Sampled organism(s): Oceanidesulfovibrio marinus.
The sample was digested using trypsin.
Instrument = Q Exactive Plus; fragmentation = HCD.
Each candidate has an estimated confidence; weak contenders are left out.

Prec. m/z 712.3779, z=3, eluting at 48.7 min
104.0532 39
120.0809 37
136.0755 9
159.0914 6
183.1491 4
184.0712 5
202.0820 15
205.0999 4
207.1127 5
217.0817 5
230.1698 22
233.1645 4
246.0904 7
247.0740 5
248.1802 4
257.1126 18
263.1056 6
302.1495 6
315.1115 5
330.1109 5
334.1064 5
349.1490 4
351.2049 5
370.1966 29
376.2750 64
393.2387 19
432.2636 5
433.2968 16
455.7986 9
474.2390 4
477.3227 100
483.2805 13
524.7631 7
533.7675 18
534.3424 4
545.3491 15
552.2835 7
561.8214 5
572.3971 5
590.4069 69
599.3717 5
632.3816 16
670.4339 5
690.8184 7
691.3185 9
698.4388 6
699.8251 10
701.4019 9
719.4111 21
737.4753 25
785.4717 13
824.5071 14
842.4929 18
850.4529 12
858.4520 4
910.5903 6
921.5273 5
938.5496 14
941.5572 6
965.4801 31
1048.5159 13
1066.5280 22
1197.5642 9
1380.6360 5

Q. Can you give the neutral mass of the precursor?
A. 2134.112 Da, the result of (m/z minus 1.00728) times 3.

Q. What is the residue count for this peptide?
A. Number of residues: 15.

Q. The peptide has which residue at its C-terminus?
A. K = lysine.

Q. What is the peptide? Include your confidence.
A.
#1 [TMT6plex]-TTLSSMDTMNSFLTK[TMT6plex] (confidence 99%)

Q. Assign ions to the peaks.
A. 104.0532 -> immonium M, 120.0809 -> immonium F, 184.0712 -> internal-NS-H2O, 202.0820 -> internal-NS, 217.0817 -> internal-DT, 230.1698 -> intact tag, 246.0904 -> internal-MN, 247.0740 -> internal-MD, 334.1064 -> internal-SMD, 349.1490 -> internal-NSF, 376.2750 -> y(1)+, 432.2636 -> b(2)+, 477.3227 -> y(2)+, 545.3491 -> b(3)+, 572.3971 -> y(3)-H2O+, 590.4069 -> y(3)+, 632.3816 -> b(4)+, 701.4019 -> b(5)-H2O+, 719.4111 -> b(5)+, 737.4753 -> y(4)+, 824.5071 -> y(5)+, 850.4529 -> b(6)+, 921.5273 -> y(6)-NH3+, 938.5496 -> y(6)+, 965.4801 -> b(7)+, 1048.5159 -> b(8)-H2O+, 1066.5280 -> b(8)+, 1197.5642 -> b(9)+, 1380.6360 -> b(11)-H2O+

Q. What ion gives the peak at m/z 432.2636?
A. m/z 432.2636 is identified as b(2)+, representing the first 2 residues (TT), charge 1+.

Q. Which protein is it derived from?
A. Flagellar hook-associated protein 2 (E8L03_09570, A0ABX6NHI2), residues 65 to 79 (shared; other genes: 1).

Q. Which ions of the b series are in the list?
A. b2, b3, b4, b5, b6, b7, b8 and b9.